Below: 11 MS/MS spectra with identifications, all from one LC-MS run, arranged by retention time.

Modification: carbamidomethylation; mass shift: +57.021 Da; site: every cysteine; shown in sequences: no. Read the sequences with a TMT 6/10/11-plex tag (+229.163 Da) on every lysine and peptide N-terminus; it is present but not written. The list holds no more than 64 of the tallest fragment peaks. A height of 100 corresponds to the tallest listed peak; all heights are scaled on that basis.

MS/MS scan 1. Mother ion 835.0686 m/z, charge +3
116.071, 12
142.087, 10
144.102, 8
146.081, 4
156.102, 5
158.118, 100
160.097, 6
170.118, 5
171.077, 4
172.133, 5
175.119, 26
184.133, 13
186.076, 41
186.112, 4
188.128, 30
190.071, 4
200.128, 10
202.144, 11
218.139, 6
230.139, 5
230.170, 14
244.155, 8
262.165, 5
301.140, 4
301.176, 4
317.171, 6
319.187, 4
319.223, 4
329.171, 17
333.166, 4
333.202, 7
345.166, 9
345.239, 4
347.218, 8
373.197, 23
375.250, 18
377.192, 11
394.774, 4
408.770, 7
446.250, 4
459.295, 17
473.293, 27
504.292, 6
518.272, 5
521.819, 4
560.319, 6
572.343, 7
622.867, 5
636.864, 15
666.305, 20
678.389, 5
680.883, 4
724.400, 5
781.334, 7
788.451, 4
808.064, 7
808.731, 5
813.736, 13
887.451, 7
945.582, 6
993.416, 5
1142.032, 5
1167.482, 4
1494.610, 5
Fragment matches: 175.119 (y1 +R) | 666.305 (y6) | 781.334 (y7 +D) | 408.770 (b3(2+) +TKQ) | 945.582 (b4 +E) | 473.293 (b4(2+)) | 521.819 (b5(2+) +P) | 572.343 (b6(2+) +T) | 636.864 (b7(2+) +E) | 993.416 (y9-CH4SO) | 1167.482 (y11-CH4SO) | 813.736 (prec-CH4SO(3+)) | 230.170 (whole tag)
First choice: TKQEPTESSM[+15.9949]EDSSTTDR (90%)
Formula: C94[13C]8H169N25[15N]2O43S
Theoretical neutral mass: 2502.1797 Da
Error: +1.7 ppm
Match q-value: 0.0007

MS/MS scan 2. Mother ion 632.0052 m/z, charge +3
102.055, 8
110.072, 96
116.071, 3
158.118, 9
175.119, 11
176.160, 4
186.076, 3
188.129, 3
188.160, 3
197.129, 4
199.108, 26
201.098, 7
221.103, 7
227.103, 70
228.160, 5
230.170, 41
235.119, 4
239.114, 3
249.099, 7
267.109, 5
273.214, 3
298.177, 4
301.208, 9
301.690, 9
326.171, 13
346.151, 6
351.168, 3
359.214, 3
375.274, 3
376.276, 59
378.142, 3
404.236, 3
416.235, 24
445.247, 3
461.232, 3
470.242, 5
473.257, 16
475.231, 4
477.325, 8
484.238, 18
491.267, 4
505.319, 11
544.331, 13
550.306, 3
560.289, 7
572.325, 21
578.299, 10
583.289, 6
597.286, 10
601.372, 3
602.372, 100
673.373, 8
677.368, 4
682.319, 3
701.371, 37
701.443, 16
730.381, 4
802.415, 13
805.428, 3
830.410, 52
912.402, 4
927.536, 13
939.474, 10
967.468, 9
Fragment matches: 376.276 (y1 +K) | 505.319 (y2 +E) | 602.372 (y3 +P) | 301.690 (y3(2+)) | 701.443 (y4 +V) | 927.536 (y6 +PE) | 301.208 (b1 +A) | 416.235 (b2 +D) | 473.257 (b3 +G) | 572.325 (b4 +V) | 701.371 (b5 +E) | 830.410 (b6 +E) | 967.468 (b7 +H) | 484.238 (b7(2+)) | 597.286 (b9(2+) +PE) | 475.231 (b7-H2O(2+)) | 273.214 (a1) | 544.331 (a4) | 673.373 (a5) | 802.415 (a6) | 939.474 (a7) | 197.129 (VP internal) | 199.108 (PE-CO internal) | 227.103 (PE internal) | 235.119 (HP internal) | 239.114 (EH-CO internal) | 249.099 (EH-H2O internal) | 267.109 (EH internal) | 326.171 (PEV internal) | 102.055 (imm(E)) | 110.072 (imm(H)) | 230.170 (whole tag)
First choice: ADGVEEHPEVPEK (99%)
Formula: C77[13C]8H134N18[15N]2O28
Theoretical neutral mass: 1892.9886 Da
Error: +2.8 ppm
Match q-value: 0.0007

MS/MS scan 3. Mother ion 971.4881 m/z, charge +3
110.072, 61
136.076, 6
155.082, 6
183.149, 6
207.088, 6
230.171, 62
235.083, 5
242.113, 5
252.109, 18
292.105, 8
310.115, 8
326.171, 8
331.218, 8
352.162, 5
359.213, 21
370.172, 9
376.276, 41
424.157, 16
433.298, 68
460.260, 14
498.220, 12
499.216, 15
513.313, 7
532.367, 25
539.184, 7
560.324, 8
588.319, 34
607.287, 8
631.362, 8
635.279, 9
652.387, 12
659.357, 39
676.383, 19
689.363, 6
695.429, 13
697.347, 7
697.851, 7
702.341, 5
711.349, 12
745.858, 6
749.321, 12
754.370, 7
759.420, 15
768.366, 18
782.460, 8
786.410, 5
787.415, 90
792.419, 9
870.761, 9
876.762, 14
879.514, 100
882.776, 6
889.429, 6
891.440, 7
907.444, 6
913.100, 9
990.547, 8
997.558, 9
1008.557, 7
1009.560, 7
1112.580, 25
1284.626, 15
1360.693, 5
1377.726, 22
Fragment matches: 376.276 (y1 +K) | 433.298 (y2 +G) | 532.367 (y3 +V) | 695.429 (y4 +Y) | 782.460 (y5 +S) | 879.514 (y6 +P) | 1008.557 (y7 +E) | 1377.726 (y11) | 689.363 (y11(2+)) | 359.213 (b1 +E) | 460.260 (b2 +T) | 588.319 (b3 +Q) | 659.357 (b4 +A) | 787.415 (b5 +Q) | 997.558 (b7 +PL) | 1112.580 (b8 +D) | 1284.626 (b10 +GD) | 711.349 (b11(2+) +H) | 768.366 (b12(2+) +N) | 990.547 (y7-H2O) | 1360.693 (y11-NH3) | 702.341 (b11-H2O(2+)) | 331.218 (a1) | 560.324 (a3) | 631.362 (a4) | 759.420 (a5) | 155.082 (PG internal) | 242.113 (PGS internal) | 252.109 (HN internal) | 310.115 (GDH internal) | 326.171 (PLD internal) | 370.172 (PGSQ internal) | 424.157 (GDHN internal) | 498.220 (PLDGD internal) | 499.216 (PGSQE internal) | 635.279 (PLDGDH internal) | 110.072 (imm(H)) | 136.076 (imm(Y)) | 230.171 (whole tag) | 1009.560 (y7 isotope)
First choice: ETQAQPLDGDHNPGSQEPSYVGK (99%)
Formula: C119[13C]8H196N32[15N]2O44
Theoretical neutral mass: 2911.4354 Da
Error: +2.4 ppm
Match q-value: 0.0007

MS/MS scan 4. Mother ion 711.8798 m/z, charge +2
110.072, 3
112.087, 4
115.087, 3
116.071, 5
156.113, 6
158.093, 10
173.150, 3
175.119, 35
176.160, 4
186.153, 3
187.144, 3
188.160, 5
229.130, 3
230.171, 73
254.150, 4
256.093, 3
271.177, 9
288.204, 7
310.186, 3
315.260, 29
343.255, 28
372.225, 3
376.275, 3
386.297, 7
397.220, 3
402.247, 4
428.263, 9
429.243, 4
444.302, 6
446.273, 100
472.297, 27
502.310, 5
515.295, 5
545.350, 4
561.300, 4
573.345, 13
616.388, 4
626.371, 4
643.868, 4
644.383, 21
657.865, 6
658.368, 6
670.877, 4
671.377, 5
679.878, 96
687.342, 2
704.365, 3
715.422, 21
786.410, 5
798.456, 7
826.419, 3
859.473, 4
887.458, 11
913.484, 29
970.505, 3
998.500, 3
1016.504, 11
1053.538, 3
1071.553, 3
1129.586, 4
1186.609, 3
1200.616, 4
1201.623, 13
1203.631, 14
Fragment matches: 175.119 (y1 +R) | 288.204 (y2 +L) | 446.273 (y4 +GT) | 561.300 (y5 +D) | 343.255 (b1 +I) | 472.297 (b2 +E) | 573.345 (b3 +T) | 644.383 (b4 +A) | 715.422 (b5 +A) | 158.093 (y1-NH3) | 271.177 (y2-NH3) | 372.225 (y3-NH3) | 428.263 (y4-H2O) | 429.243 (y4-NH3) | 786.410 (y8-CH4SO) | 887.458 (y9-CH4SO) | 1016.504 (y10-CH4SO) | 626.371 (b4-H2O) | 798.456 (b6-CH4SO) | 913.484 (b7-CH4SO) | 970.505 (b8-CH4SO) | 1071.553 (b9-CH4SO) | 315.260 (a1) | 444.302 (a2) | 545.350 (a3) | 616.388 (a4) | 679.878 (prec-CH4SO(2+)) | 112.087 (imm(R-NH3)) | 230.171 (whole tag)
First choice: IETAAM[+15.9949]DGTLR (99%)
Formula: C56[13C]4H104N15[15N]O21S
Theoretical neutral mass: 1421.7387 Da
Error: +4.4 ppm
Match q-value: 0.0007

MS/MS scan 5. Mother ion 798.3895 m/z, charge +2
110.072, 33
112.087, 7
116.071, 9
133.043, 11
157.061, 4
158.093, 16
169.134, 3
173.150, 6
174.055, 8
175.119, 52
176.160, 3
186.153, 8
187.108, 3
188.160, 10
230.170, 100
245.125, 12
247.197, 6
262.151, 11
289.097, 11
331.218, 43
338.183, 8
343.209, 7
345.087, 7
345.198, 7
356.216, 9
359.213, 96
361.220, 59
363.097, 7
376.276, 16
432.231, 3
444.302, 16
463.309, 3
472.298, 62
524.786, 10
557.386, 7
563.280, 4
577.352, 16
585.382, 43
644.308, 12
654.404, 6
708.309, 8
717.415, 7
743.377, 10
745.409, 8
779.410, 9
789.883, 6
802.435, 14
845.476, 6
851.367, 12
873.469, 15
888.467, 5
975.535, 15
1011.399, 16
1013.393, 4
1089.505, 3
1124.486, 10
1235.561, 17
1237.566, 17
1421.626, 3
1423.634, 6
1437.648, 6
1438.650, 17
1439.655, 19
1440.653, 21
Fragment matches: 175.119 (y1 +R) | 262.151 (y2 +S) | 361.220 (y3 +V) | 563.280 (y5 +SD) | 851.367 (y8 +GAC) | 1011.399 (y9 +C) | 1124.486 (y10 +I) | 1237.566 (y11 +L) | 359.213 (b1 +E) | 472.298 (b2 +L) | 585.382 (b3 +I) | 745.409 (b4 +C) | 802.435 (b5 +G) | 873.469 (b6 +A) | 1235.561 (b9 +CSD) | 158.093 (y1-NH3) | 245.125 (y2-NH3) | 343.209 (y3-H2O) | 331.218 (a1) | 444.302 (a2) | 557.386 (a3) | 717.415 (a4) | 845.476 (a6) | 789.883 (prec-NH3(2+)) | 187.108 (VS internal) | 289.097 (CGA internal) | 345.087 (CSD-H2O internal) | 363.097 (CSD internal) | 112.087 (imm(R-NH3)) | 133.043 (imm(C(cam))) | 230.170 (whole tag)
First choice: ELICGACSDVSR (99%)
Formula: C61[13C]4H111N18[15N]O23S2
Theoretical neutral mass: 1594.7646 Da
Error: -0.1 ppm
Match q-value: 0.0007

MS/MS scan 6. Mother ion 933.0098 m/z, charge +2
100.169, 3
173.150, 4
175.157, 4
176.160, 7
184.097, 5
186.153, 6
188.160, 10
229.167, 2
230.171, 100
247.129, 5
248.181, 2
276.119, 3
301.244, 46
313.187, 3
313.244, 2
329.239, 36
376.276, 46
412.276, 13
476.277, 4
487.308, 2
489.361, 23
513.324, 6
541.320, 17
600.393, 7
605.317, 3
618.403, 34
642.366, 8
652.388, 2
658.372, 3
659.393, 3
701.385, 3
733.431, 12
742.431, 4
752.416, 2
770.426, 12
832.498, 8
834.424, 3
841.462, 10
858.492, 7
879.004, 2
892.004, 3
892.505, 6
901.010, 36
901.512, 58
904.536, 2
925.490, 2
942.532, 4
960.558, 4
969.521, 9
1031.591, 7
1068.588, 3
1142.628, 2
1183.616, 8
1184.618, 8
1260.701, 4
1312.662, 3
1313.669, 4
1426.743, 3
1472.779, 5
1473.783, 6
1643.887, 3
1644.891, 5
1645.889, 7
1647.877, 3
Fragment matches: 376.276 (y1 +K) | 489.361 (y2 +L) | 618.403 (y3 +E) | 733.431 (y4 +D) | 832.498 (y5 +V) | 960.558 (y6 +Q) | 1031.591 (y7 +A) | 1260.701 (y9 +TQ) | 329.239 (b1 +V) | 476.277 (b2 +M[+15.9949]) | 605.317 (b3 +E) | 834.424 (b5 +TQ) | 600.393 (y3-H2O) | 1142.628 (y8-NH3) | 1472.779 (y11-CH4SO) | 412.276 (b2-CH4SO) | 541.320 (b3-CH4SO) | 642.366 (b4-CH4SO) | 770.426 (b5-CH4SO) | 841.462 (b6-CH4SO) | 969.521 (b7-CH4SO) | 1068.588 (b8-CH4SO) | 1183.616 (b9-CH4SO) | 1312.662 (b10-CH4SO) | 301.244 (a1) | 901.010 (prec-CH4SO(2+)) | 230.171 (whole tag) | 901.512 (prec-CH4SO(2+) isotope) | 1184.618 (b9-CH4SO isotope) | 1313.669 (b10-CH4SO isotope) | 1473.783 (y11-CH4SO isotope)
First choice: VM[+15.9949]ETQAQVDELK (99%)
Formula: C74[13C]8H139N17[15N]2O27S
Theoretical neutral mass: 1864.0018 Da
Error: +1.8 ppm
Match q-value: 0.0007

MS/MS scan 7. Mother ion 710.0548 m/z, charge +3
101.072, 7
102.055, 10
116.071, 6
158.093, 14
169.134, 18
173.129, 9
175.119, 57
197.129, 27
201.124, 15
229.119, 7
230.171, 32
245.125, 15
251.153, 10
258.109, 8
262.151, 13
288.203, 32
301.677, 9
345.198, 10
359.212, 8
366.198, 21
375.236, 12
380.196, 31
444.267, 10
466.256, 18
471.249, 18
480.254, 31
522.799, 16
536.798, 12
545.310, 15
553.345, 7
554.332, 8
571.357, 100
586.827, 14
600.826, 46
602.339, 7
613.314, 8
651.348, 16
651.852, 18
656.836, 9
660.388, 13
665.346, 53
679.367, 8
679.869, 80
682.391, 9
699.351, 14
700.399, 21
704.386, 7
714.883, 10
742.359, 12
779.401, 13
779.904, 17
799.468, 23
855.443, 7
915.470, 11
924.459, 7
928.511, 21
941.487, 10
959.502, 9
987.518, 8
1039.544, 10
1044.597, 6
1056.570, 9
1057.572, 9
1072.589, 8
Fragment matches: 175.119 (y1 +R) | 262.151 (y2 +S) | 375.236 (y3 +I) | 571.357 (y5 +PV) | 700.399 (y6 +E) | 799.468 (y7 +V) | 928.511 (y8 +E) | 1056.570 (y9 +Q) | 345.198 (b1 +D) | 251.153 (b2(2+) +R) | 380.196 (b4(2+) +EE) | 959.502 (b6 +IS) | 480.254 (b6(2+)) | 1072.589 (b7 +L) | 536.798 (b7(2+)) | 600.826 (b8(2+) +Q) | 665.346 (b9(2+) +E) | 714.883 (b10(2+) +V) | 779.401 (b11(2+) +E) | 158.093 (y1-NH3) | 245.125 (y2-NH3) | 553.345 (y5-H2O) | 554.332 (y5-NH3) | 682.391 (y6-H2O) | 1039.544 (y9-NH3) | 613.314 (b3-NH3) | 742.359 (b4-NH3) | 855.443 (b5-NH3) | 941.487 (b6-H2O) | 471.249 (b6-H2O(2+)) | 656.836 (b9-NH3(2+)) | 1044.597 (a7) | 169.134 (PV-CO internal) | 173.129 (IS-CO internal) | 197.129 (PV internal) | 201.124 (IS internal) | 229.119 (EV internal) | 258.109 (QE internal) | 101.072 (imm(Q)) | 102.055 (imm(E)) | 230.171 (whole tag) | 779.904 (b11(2+) isotope) | 1057.572 (y9 isotope)
First choice: DREEISLQEVEPVISR (99%)
Formula: C88[13C]4H155N24[15N]O32
Theoretical neutral mass: 2127.1375 Da
Error: +2.4 ppm
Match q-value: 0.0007

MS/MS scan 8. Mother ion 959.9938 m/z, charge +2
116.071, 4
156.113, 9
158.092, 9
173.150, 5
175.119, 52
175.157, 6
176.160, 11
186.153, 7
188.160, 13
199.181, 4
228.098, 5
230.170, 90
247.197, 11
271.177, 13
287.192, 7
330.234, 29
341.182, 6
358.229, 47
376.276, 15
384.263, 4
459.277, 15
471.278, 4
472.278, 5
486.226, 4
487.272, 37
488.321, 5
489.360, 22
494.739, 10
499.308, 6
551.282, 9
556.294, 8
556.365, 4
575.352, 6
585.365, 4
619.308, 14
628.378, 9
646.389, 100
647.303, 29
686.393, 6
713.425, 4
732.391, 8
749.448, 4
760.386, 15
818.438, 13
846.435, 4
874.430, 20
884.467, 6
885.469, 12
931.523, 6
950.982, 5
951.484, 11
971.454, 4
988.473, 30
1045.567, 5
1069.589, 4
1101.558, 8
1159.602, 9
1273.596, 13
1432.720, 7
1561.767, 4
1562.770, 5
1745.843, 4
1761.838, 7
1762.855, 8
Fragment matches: 175.119 (y1 +R) | 488.321 (y4 +SLI) | 575.352 (y5 +S) | 646.389 (y6 +A) | 818.438 (y8 +GD) | 931.523 (y9 +I) | 1045.567 (y10 +N) | 1159.602 (y11 +N) | 1432.720 (y13 +CL) | 1561.767 (y14 +E) | 358.229 (b1 +Q) | 487.272 (b2 +E) | 647.303 (b3 +C) | 760.386 (b4 +L) | 874.430 (b5 +N) | 988.473 (b6 +N) | 1101.558 (b7 +I) | 1273.596 (b9 +GD) | 158.092 (y1-NH3) | 271.177 (y2-NH3) | 384.263 (y3-NH3) | 628.378 (y6-H2O) | 971.454 (b6-NH3) | 330.234 (a1) | 459.277 (a2) | 619.308 (a3) | 732.391 (a4) | 846.435 (a5) | 951.484 (prec-NH3(2+)) | 230.170 (whole tag) | 1562.770 (y14 isotope)
First choice: QECLNNIGDASSLIR (99%)
Formula: C76[13C]4H136N23[15N]O28S
Theoretical neutral mass: 1917.9781 Da
Error: -2.6 ppm
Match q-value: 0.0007

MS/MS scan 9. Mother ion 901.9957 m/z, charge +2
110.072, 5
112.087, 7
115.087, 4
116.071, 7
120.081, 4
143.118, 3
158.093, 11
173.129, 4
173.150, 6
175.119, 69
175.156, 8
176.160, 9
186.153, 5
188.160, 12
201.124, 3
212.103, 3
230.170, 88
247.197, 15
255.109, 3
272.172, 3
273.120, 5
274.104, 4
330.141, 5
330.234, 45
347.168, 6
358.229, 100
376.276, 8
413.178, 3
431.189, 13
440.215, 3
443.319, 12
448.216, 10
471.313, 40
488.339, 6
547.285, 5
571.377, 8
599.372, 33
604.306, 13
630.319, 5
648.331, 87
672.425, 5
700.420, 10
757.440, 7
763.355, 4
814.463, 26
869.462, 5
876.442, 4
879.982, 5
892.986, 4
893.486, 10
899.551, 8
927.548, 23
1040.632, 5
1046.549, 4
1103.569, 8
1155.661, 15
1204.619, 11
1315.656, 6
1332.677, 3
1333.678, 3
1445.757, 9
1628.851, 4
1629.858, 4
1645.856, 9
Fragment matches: 175.119 (y1 +R) | 347.168 (y3 +GD) | 448.216 (y4 +T) | 547.285 (y5 +V) | 648.331 (y6 +T) | 763.355 (y7 +D) | 876.442 (y8 +I) | 1046.549 (y10 +GI) | 1103.569 (y11 +G) | 1204.619 (y12 +T) | 1332.677 (y13 +Q) | 1445.757 (y14 +L) | 358.229 (b1 +Q) | 471.313 (b2 +L) | 599.372 (b3 +Q) | 700.420 (b4 +T) | 757.440 (b5 +G) | 814.463 (b6 +G) | 927.548 (b7 +I) | 1040.632 (b8 +I) | 1155.661 (b9 +D) | 158.093 (y1-NH3) | 273.120 (y2-NH3) | 330.141 (y3-NH3) | 431.189 (y4-NH3) | 630.319 (y6-H2O) | 1315.656 (y13-NH3) | 330.234 (a1) | 443.319 (a2) | 571.377 (a3) | 672.425 (a4) | 899.551 (a7) | 892.986 (prec-H2O(2+)) | 893.486 (prec-NH3(2+)) | 173.129 (TV-CO internal) | 201.124 (TV internal) | 274.104 (TGD internal) | 112.087 (imm(R-NH3)) | 230.170 (whole tag) | 1333.678 (y13 isotope)
First choice: QLQTGGIIDTVTGDR (99%)
Formula: C73[13C]4H132N21[15N]O27
Theoretical neutral mass: 1801.9737 Da
Error: +1.8 ppm
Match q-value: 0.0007

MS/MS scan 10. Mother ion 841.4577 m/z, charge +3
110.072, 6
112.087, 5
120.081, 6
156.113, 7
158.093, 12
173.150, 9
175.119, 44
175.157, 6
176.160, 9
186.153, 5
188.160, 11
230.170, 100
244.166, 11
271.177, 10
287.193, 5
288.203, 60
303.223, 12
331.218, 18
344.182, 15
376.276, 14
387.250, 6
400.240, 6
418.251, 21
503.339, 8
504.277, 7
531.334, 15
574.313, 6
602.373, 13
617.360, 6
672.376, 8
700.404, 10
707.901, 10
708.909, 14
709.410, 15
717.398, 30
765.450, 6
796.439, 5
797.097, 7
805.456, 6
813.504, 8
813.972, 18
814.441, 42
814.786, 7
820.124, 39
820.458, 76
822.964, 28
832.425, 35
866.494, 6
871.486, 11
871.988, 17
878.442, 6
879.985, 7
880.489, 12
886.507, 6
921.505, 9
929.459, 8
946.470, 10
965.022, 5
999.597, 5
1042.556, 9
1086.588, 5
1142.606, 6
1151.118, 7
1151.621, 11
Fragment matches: 175.119 (y1 +R) | 288.203 (y2 +L) | 504.277 (y4 +SE) | 617.360 (y5 +L) | 878.442 (y7 +NM[+15.9949]) | 331.218 (b1 +T) | 418.251 (b2 +S) | 531.334 (b3 +L) | 602.373 (b4 +A) | 717.398 (b5 +D) | 832.425 (b6 +D) | 946.470 (b7 +N) | 708.909 (b9(2+) +LK) | 765.450 (b10(2+) +L) | 822.964 (b11(2+) +D) | 879.985 (b12(2+) +N) | 158.093 (y1-NH3) | 271.177 (y2-NH3) | 700.404 (y6-CH4SO) | 814.441 (y7-CH4SO) | 1042.556 (y9-CH4SO) | 400.240 (b2-H2O) | 303.223 (a1) | 503.339 (a3) | 820.124 (prec-CH4SO(3+)) | 112.087 (imm(R-NH3)) | 230.170 (whole tag) | 709.410 (b9(2+) isotope) | 820.458 (prec-CH4SO(3+) isotope) | 880.489 (b12(2+) isotope)
First choice: TSLADDNLKLDNM[+15.9949]LSELR (99%)
Formula: C101[13C]8H186N26[15N]2O37S
Theoretical neutral mass: 2521.3463 Da
Error: +1.9 ppm
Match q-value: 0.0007

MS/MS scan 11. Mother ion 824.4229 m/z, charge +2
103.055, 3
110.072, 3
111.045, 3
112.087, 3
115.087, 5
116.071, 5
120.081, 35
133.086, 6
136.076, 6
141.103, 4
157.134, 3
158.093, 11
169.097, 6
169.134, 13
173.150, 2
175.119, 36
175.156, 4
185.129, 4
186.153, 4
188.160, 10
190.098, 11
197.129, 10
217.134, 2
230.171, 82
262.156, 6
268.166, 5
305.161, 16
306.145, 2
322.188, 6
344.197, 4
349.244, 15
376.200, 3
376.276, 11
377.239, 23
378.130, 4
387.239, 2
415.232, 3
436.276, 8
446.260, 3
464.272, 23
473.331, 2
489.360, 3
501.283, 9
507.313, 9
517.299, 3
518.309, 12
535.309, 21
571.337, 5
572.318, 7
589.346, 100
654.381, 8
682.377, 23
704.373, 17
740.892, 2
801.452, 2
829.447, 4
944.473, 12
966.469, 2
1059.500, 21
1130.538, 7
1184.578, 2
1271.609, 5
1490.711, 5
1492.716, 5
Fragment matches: 175.119 (y1 +R) | 322.188 (y2 +F) | 518.309 (y4 +PV) | 589.346 (y5 +A) | 704.373 (y6 +D) | 966.469 (y8 +FD) | 1184.578 (y10 +AF) | 1271.609 (y11 +S) | 377.239 (b1 +F) | 464.272 (b2 +S) | 535.309 (b3 +A) | 682.377 (b4 +F) | 829.447 (b5 +F) | 944.473 (b6 +D) | 1059.500 (b7 +D) | 1130.538 (b8 +A) | 158.093 (y1-NH3) | 305.161 (y2-NH3) | 501.283 (y4-NH3) | 572.318 (y5-NH3) | 446.260 (b2-H2O) | 517.299 (b3-H2O) | 349.244 (a1) | 436.276 (a2) | 507.313 (a3) | 654.381 (a4) | 801.452 (a5) | 141.103 (AP-CO internal) | 169.097 (AP internal) | 169.134 (PV-CO internal) | 197.129 (PV internal) | 268.166 (APV internal) | 306.145 (SAF internal) | 344.197 (PVF internal) | 378.130 (FDD internal) | 415.232 (APVF internal) | 112.087 (imm(R-NH3)) | 120.081 (imm(F)) | 230.171 (whole tag)
First choice: FSAFFDDAPVFR (99%)
Formula: C77[13C]4H111N16[15N]O20
Theoretical neutral mass: 1646.8296 Da
Error: +1.0 ppm
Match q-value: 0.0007

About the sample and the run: The specimen is from Mus musculus. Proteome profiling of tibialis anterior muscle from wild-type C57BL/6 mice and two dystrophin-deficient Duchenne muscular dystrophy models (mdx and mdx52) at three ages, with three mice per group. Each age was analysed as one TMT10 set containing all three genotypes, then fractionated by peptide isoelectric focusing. Sample conditions: strain: C57BL/6 background; material: tibialis anterior muscle; health: mixed: healthy and Duchenne muscular dystrophy models; multiplexed genotypes: wild type, mdx, mdx52 (3 mice each); fraction: IEF fraction 29. Protein cleavage by trypsin. The spectra come from Q Exactive, and fragmentation was by HCD.